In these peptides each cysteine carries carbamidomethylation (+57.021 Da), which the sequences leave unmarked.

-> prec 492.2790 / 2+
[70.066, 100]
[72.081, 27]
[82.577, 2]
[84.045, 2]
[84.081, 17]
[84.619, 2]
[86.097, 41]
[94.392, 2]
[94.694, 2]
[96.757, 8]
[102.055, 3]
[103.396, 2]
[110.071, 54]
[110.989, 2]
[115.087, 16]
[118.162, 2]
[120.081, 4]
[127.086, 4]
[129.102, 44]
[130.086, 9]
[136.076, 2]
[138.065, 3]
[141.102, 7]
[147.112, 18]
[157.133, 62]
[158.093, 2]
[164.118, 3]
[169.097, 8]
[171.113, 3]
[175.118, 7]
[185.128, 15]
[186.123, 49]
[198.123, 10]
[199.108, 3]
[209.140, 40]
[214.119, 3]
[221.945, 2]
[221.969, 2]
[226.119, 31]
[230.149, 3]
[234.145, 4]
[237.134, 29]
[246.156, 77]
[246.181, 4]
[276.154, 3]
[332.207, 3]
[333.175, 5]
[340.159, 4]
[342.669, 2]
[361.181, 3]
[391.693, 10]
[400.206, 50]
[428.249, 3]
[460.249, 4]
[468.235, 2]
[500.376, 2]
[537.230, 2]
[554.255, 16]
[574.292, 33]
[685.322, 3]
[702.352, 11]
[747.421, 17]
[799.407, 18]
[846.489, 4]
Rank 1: HVLTSLGEK (99%)
PTMs: none | Elemental formula: C43H74N12O14 | Error: -1.3 ppm | Intensity explained: 35% | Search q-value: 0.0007 | Source protein: EF-hand domain-containing protein (TRIADDRAFT_60842, B3S9B3) | Position in protein: 109-117 | Order not shown by the fragments: L3-L6
Explained peaks: 110.071 (immonium H); 129.102 (y1-18); 86.097 (immonium L/I); 209.140 (a2); 237.134 (b2); 72.081 (immonium V); 147.112 (y1); 747.421 (y7); 84.081 (immonium K-17); 130.086 (y1-17); 333.175 (y3); 846.489 (y8); 102.055 (immonium E); 276.154 (y2); 428.249 (y4-18); 332.207 (b3-18); 84.045 (immonium E-18)
Probably mixed in: AIPQNVDAR (2+, m/z 492.27): 175.118 (y1); 185.128 (b2); 246.156 (y2); 361.181 (y3); 460.249 (y4); 574.292 (y5); 702.352 (y6); 799.407 (y7)

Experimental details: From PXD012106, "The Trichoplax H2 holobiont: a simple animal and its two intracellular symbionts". The sample under study is from Trichoplax sp. H2. Protein cleavage by trypsin. The instrument was Q Exactive, and the fragmentation method was HCD.